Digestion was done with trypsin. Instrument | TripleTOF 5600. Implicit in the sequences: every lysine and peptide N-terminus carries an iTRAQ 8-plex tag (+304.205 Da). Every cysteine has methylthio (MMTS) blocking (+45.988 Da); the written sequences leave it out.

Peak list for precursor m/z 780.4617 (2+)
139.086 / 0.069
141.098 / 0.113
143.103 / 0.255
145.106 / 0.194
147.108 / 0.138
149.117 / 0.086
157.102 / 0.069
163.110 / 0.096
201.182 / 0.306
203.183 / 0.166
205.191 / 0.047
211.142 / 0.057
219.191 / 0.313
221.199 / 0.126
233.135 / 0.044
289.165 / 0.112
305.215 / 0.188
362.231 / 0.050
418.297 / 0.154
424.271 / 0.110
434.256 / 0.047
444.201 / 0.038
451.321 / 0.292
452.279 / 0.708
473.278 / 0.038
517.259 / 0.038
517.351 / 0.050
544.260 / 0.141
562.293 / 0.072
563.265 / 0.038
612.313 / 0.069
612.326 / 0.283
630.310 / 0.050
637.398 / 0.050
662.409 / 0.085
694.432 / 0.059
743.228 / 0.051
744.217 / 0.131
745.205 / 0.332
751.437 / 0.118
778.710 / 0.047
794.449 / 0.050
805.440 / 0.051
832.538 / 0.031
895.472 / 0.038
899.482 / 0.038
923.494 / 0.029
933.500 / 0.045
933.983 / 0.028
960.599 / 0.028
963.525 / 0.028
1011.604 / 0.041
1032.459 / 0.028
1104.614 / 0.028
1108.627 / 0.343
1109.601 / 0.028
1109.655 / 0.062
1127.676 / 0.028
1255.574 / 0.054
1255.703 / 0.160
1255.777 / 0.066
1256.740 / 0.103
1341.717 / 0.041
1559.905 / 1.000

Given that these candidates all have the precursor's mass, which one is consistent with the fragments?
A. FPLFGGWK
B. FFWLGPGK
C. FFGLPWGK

A

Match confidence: firm, 99%
Annotated peaks:
y1	451.321
y2	637.398
y3	694.432
y4	751.437
y6	1011.604
y7	1108.627
b1	452.279
b3	662.409
b7	1109.601
precursor	1559.905